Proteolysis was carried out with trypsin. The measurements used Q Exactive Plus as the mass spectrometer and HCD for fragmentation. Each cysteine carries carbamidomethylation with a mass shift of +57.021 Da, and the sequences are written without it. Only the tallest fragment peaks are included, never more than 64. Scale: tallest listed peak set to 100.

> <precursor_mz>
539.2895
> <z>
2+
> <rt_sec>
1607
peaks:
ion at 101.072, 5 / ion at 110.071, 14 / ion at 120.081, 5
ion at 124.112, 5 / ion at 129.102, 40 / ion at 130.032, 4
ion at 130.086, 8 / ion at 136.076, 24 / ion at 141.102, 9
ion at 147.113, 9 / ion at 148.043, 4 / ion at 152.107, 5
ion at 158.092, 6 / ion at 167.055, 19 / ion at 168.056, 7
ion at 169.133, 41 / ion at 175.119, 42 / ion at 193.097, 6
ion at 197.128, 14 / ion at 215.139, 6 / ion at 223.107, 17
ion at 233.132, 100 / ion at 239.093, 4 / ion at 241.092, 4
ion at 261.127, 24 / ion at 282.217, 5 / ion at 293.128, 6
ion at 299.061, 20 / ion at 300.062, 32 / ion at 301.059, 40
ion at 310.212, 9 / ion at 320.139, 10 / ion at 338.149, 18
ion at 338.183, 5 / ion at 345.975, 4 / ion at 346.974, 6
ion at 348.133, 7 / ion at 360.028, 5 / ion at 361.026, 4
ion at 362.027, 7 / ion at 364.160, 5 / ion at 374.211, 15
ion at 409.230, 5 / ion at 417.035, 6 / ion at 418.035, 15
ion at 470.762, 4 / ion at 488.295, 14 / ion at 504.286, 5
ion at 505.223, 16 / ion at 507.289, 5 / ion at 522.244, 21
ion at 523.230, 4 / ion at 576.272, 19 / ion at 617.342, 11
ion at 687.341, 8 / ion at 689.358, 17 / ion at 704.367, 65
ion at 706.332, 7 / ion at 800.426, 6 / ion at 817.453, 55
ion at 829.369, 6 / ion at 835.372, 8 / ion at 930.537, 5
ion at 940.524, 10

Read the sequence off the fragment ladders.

A neutral mass of 1076.564 Da follows from the precursor at m/z 539.2895 with charge 2+.

Take water plus a proton (19.018) as the start and read the y series from the C-terminus:
y1 147.113: +128.095 = K
y? 488.295: +341.182 = a gap of unknown composition
y? 617.342: +129.047 = E
y? 704.367: +87.025 = S
y? 817.453: +113.086 = L/I
y? 930.537: +113.084 = L/I
Final y -> MH+: 147.03 = M(+15.99)

In the b series, reading runs from the N-terminus and begins at a proton (1.007):
b2 261.127: +260.120 = a gap that may be L/I + M(+15.99), or P + Y (this step gives no order)
b3 374.211: +113.084 = L/I

These steps get as far as M[Oxidation]LLSE{341.182}K, leaving the gaps open. L stands for leucine or isoleucine, which have the same mass.

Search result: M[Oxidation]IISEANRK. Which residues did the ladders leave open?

ANR accounts for the 341.182 gap (calc. 341.181).
Whole peptide: calculated 1076.565 Da, measured 1076.564.

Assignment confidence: 99%
Fragment assignments:
129.102 y1-H2O
130.086 y1-NH3
147.113 y1
197.128 b2-CH4SO
233.132 a2
261.127 b2
310.212 b3-CH4SO
374.211 b3
409.230 y7^2+
488.295 y4
507.289 precursor-CH4SO^2+
617.342 y5
687.341 y6-NH3
704.367 y6
800.426 y7-NH3
817.453 y7
930.537 y8